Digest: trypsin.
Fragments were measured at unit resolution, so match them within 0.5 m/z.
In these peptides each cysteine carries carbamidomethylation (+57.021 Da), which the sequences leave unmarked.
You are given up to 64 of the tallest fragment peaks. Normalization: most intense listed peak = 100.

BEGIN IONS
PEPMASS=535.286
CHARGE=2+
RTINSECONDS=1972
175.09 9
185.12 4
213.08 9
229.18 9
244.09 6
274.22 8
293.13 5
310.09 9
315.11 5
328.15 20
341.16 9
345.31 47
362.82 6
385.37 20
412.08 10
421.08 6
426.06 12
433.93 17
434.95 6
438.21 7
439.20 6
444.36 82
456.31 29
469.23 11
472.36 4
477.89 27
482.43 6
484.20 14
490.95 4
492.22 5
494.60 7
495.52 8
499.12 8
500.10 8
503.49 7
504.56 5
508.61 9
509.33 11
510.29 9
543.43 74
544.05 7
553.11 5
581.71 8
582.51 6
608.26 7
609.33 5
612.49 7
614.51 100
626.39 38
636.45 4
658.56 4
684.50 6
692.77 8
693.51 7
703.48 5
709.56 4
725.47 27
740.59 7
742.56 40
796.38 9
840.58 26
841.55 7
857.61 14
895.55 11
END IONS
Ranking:
1. DPDQAVVAVR [secure]
Formula: C45H76N14O16
Calculated monoisotopic mass: 1068.5564 Da
Share of listed intensity explained: 66%
Bond coverage: 9 of 9
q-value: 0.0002
Neutral mass: 1068.557 Da
Ion assignments: 175.09 (y1), 185.12 (a2), 213.08 (b2), 274.22 (y2), 328.15 (b3), 345.31 (y3), 438.21 (b4-H2O), 444.36 (y4), 456.31 (b4), 477.89 (y9 2+), 509.33 (b5-H2O), 543.43 (y5), 608.26 (b6-H2O), 614.51 (y6), 626.39 (b6), 725.47 (b7), 742.56 (y7), 796.38 (b8), 840.58 (y8-NH3), 841.55 (y8-NH3 iso1), 857.61 (y8), 895.55 (b9)